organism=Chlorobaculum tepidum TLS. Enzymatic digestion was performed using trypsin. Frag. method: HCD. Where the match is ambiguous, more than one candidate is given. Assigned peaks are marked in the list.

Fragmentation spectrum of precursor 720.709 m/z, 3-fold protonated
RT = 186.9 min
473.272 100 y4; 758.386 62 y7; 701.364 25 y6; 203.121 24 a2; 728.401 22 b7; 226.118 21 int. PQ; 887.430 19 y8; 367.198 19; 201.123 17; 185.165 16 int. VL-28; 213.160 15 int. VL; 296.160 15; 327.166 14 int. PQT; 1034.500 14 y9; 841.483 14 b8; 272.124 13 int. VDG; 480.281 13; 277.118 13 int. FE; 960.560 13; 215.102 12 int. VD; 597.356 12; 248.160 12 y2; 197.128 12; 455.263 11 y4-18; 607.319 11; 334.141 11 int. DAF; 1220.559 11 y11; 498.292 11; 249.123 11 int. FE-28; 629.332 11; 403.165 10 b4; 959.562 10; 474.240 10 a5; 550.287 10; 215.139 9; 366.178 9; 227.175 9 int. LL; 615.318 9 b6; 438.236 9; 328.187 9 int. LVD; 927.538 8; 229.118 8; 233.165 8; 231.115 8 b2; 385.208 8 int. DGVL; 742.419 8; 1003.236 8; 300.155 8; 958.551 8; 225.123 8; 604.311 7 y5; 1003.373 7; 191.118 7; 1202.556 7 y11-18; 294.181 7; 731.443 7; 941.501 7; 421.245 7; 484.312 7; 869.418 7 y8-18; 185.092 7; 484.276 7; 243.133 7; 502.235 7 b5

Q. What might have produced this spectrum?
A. MVDGVLLLVDAFEGPMPQTK (99%)

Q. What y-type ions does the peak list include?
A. y2, y4, y5, y6, y7, y8, y9 and y11.

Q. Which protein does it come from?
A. Large ribosomal subunit assembly factor BipA (typA, Q8KCJ5), residues 93 to 112.